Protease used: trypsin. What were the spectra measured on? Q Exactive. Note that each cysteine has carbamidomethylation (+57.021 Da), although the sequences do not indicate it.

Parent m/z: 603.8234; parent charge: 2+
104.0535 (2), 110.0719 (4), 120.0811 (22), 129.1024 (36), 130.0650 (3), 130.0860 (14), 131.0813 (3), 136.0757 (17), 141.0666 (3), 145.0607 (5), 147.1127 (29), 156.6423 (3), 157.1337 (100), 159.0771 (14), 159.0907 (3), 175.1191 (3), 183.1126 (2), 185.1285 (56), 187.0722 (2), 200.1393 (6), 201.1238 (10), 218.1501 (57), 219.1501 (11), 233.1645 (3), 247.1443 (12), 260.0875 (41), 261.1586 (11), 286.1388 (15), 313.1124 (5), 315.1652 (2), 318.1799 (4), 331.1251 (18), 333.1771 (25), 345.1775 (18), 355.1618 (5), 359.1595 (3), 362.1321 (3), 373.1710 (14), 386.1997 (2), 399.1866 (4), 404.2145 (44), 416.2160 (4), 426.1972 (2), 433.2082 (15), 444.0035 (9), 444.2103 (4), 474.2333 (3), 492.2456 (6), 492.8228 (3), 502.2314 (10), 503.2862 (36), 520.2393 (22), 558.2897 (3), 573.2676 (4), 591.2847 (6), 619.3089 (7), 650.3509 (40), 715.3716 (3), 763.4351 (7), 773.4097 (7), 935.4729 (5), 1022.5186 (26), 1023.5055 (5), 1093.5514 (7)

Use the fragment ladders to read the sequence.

Precursor m/z 603.8234 at 2+ works out to 1205.632 Da neutral mass.

y series read C-terminus first; origin at water plus a proton (19.018):
y1 147.1127: +128.0949 = K
y2 218.1501: +71.0374 = A
y3 333.1771: +115.0270 = D
y4 404.2145: +71.0374 = A
y5 503.2862: +99.0717 = V
y6 650.3509: +147.0647 = F
y7 763.4351: +113.0842 = L/I
y? 1022.5186: +259.0835 = perhaps C(+57.02) + V, or M + Q (order unknown)
y? 1093.5514: +71.0328 = A
Last y -> MH+ (whole peptide): 113.09 = L/I

The b series is read from the N-terminus and starts from a proton (1.007):
b2 185.1285: +184.1212 = perhaps A + L/I (order unknown)
b? 444.2103: +259.0818 = perhaps C(+57.02) + V, or M + Q (order unknown)

So far the sequence reads LA[gap 259.0818]LFVADAK, with masses in place of the unread parts. I and L are not distinguished.

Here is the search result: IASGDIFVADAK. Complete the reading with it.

SGD weighs 259.080, for the gap of 259.0818.
The peptide's calculated mass is 1205.629 Da.

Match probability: 99%
Annotated peaks: 120.0811 (immonium F), 129.1024 (y1-H2O), 130.0860 (y1-NH3), 131.0813 (internal-AS-CO), 141.0666 (internal-AS-H2O), 145.0607 (internal-SG), 147.1127 (y1), 157.1337 (a2), 159.0771 (internal-AS), 185.1285 (b2), 187.0722 (internal-AD), 200.1393 (y2-H2O), 201.1238 (y2-NH3), 218.1501 (y2), 219.1501 (internal-FV-CO), 233.1645 (internal-IF-CO), 247.1443 (internal-FV), 260.0875 (internal-SGD), 261.1586 (internal-IF), 286.1388 (internal-GDI), 315.1652 (y3-H2O), 318.1799 (internal-FVA), 331.1251 (internal-ASGD), 333.1771 (y3), 373.1710 (internal-SGDI), 386.1997 (y4-H2O), 404.2145 (y4), 416.2160 (a5), 426.1972 (b5-H2O), 433.2082 (internal-GDIF), 444.2103 (b5), 503.2862 (y5), 650.3509 (y6), 763.4351 (y7), 1022.5186 (y10), 1093.5514 (y11)